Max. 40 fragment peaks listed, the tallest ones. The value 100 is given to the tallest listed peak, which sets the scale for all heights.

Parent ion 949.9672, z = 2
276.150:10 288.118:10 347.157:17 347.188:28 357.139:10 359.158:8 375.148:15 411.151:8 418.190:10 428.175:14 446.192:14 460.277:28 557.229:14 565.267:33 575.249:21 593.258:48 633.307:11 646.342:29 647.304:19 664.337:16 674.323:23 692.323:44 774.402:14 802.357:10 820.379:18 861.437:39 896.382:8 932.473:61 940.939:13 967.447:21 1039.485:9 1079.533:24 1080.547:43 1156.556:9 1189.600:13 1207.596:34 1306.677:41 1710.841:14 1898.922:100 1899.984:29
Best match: STGEAFVQFASQE(+57.02)IAEK (probable, 90%)
Chemical formula: C83H127N21O30
Calculated monoisotopic mass: 1897.9058 Da
Precursor error: +7.4 ppm
Share of listed intensity explained: 76%
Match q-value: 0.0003
Neutral mass: 1897.920 Da
Assignments: y2+ = 276.150, internal TGE = 288.118, a4+ = 347.157, y3+ = 347.188, b4-H2O+ = 357.139, internal TGEA = 359.158, b4+ = 375.148, b5-H2O+ = 428.175, b5+ = 446.192, y4+ = 460.277, b6-H2O+ = 575.249, b6+ = 593.258, y5+ = 646.342, b7-H2O+ = 674.323, b7+ = 692.323, y6+ = 774.402, b8+ = 820.379, y7+ = 861.437, y8+ = 932.473, prec-H2O++ = 940.939, b9+ = 967.447, y9+ = 1079.533, y10-H2O+ = 1189.600, y10+ = 1207.596, y11+ = 1306.677, y15+ = 1710.841, prec+ = 1898.922

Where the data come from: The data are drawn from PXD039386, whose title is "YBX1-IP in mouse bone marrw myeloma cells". Source organism: Mus musculus. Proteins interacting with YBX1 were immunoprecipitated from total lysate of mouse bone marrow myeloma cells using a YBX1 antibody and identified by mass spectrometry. Recorded for this sample: material: bone marrow myeloma cells; treatment: immunoprecipitation with anti-YBX1 antibody; extract: YBX1 immunoprecipitate, in-gel trypsin digest. The proteins had been digested by trypsin. Note that the data were acquired on Q Exactive HF with CID fragmentation.